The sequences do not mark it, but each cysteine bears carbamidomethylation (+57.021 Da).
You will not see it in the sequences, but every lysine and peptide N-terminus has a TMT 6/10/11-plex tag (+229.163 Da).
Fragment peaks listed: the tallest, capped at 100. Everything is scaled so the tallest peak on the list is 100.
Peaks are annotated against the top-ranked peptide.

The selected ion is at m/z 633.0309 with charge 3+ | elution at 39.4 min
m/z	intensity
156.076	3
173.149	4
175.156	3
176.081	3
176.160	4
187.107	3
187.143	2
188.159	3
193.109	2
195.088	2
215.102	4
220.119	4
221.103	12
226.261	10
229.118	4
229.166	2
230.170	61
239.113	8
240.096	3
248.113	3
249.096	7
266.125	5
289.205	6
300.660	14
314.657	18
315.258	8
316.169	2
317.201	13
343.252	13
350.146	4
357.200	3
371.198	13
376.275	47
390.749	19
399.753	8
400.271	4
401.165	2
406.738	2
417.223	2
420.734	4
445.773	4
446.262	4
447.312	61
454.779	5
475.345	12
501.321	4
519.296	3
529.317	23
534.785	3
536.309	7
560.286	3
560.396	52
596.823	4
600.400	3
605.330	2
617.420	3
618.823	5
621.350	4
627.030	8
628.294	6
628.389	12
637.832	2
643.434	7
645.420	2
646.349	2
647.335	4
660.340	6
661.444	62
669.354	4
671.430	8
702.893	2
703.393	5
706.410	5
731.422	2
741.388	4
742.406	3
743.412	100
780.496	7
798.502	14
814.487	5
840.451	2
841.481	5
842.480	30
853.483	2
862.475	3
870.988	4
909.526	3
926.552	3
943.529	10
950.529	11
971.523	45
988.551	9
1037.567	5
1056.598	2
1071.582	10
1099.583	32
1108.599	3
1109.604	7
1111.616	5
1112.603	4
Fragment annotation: VD-CO internal = 187.107, VD internal = 215.102, HT-H2O internal = 221.103, EV internal = 229.118, cleaved tag = 230.170, HT internal = 239.113, QH internal = 266.125, a_1 = 315.258, b_1 = 343.252, y_1 = 376.275, y_5-H2O(2+) = 390.749, y_5(2+) = 399.753, b_2 = 400.271, GEVD internal = 401.165, y_2 = 447.312, y_6-H2O(2+) = 454.779, a_3 = 501.321, y_7-H2O(2+) = 519.296, b_3 = 529.317, y_3 = 560.396, b_9(2+) = 618.823, prec-H2O(3+) = 627.030, b_4 = 628.389, y_4-H2O = 643.434, b_10-H2O(2+) = 660.340, y_4 = 661.444, b_5 = 743.412, y_5-H2O = 780.496, y_5 = 798.502, a_6 = 814.487, b_6 = 842.480, y_6-NH3 = 909.526, y_6 = 926.552, a_7 = 943.529, b_7 = 971.523, a_8 = 1071.582, b_8 = 1099.583
ID: IGEVDVEQHTLAK
ID confidence: 99%
PTMs: only the fixed ones
Error: -0.7 ppm
Backbone bonds with an ion: 12 of 12

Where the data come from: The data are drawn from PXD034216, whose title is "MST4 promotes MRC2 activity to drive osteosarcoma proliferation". Sample source (organism): Homo sapiens. Recorded for this sample: strain: SaOS-2; material: osteosarcoma cells; tmt mix: MST4 overexpression and empty vector control, three replicates each. Protein cleavage by trypsin. The measurements used Orbitrap Fusion as the mass spectrometer and HCD for fragmentation.